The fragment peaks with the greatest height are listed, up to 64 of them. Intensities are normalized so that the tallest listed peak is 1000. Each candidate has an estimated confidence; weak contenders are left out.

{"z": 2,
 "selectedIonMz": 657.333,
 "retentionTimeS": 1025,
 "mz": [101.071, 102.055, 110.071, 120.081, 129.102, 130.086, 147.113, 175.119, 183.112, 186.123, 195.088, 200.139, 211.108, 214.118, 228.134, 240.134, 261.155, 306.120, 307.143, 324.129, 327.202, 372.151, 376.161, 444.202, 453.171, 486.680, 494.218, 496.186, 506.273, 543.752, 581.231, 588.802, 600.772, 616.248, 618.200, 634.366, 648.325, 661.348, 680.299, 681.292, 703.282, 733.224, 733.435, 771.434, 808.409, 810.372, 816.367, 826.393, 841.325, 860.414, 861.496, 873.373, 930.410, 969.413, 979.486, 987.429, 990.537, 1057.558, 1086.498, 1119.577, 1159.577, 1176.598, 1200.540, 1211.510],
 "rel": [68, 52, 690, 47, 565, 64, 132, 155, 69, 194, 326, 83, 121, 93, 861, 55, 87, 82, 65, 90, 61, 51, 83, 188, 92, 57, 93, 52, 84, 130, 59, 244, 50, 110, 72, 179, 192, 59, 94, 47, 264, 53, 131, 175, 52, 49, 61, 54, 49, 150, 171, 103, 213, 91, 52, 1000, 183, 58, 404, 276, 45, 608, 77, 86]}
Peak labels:
* 175.119 = y1 +R
* 506.273 = y3 +IW(diox)
* 634.366 = y4 +K
* 733.435 = y5 +V
* 861.496 = y6 +Q
* 990.537 = y7 +E
* 1119.577 = y8 +E
* 1176.598 = y9 +G
* 588.802 = y9++
* 195.088 = b2 +HG
* 324.129 = b3 +E
* 453.171 = b4 +E
* 581.231 = b5 +Q
* 680.299 = b6 +V
* 376.161 = y2-NH3
* 1159.577 = y9-NH3
* 306.120 = b3-H2O
* 648.325 = p-H2O++
* 101.071 = imm Q
* 102.055 = imm E
* 110.071 = imm H
First choice: HGEEQVKIW(diox)R
Confidence in the match: 90%
Elemental formula: C57H88N18O18
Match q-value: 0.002
From protein: Phosphoglycerate mutase 2 (PGAM2, P15259)
Protein positions: 107-116
Taxon: Homo sapiens
Observed mass: 1312.651 Da
Residues the ladder does not order: I8-W9

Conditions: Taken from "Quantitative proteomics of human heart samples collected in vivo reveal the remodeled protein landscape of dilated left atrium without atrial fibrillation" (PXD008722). Sample from Homo sapiens. Conditions of this sample: material: right atrium biopsy; clinical group: mitral valve regurgitation; fraction: 6. Peptides were produced with trypsin as the protease. Peptides were fragmented with HCD and the spectra were recorded on Q Exactive.